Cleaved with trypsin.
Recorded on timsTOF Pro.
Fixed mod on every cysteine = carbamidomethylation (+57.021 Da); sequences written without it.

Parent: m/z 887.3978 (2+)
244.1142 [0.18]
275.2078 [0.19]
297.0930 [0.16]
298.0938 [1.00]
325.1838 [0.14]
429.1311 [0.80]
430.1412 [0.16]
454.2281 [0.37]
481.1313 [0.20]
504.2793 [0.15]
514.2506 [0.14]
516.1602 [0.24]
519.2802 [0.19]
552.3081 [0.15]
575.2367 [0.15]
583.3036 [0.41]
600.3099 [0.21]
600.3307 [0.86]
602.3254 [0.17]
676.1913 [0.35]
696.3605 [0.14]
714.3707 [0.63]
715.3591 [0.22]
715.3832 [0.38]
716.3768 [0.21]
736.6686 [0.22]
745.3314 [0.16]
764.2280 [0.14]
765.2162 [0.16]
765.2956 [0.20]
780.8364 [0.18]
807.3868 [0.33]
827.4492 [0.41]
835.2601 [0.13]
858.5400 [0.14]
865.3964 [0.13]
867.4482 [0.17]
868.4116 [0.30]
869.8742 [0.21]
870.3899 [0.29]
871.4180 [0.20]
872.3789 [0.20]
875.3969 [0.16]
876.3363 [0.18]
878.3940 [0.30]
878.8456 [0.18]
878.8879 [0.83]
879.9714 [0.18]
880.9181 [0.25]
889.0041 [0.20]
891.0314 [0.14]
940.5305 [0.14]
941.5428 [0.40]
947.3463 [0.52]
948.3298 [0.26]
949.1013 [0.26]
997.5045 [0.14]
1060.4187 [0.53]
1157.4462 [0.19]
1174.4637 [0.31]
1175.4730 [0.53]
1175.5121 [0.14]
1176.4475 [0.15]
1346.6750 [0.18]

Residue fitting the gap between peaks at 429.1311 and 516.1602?
Observed difference: 87.0291. Matching residue: serine (S). Residue mass: 87.0320.

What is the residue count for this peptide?
A total of 15 residues.

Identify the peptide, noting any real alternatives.
- CHMSCSALLNPNLEK (near certain)

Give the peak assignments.
y5 at 600.3307, y6 at 714.3707, y7 at 827.4492, y8 at 940.5305, y14(2+) at 807.3868, b2 at 298.0938, b3 at 429.1311, b4 at 516.1602, b5 at 676.1913, b8 at 947.3463, b9 at 1060.4187, b10 at 1174.4637, y5-NH3 at 583.3036, y6-H2O at 696.3605, b10-NH3 at 1157.4462, precursor-H2O(2+) at 878.3940, precursor-NH3(2+) at 878.8879, internal-LNP at 325.1838

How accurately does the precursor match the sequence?
We calculate m/z 887.4077, so the error is -11.1 ppm.

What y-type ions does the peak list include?
y5, y6, y7, y8 and y14.

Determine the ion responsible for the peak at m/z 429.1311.
Peak at m/z 429.1311, assigned b3: the first 3 residues (CHM), charge 1+.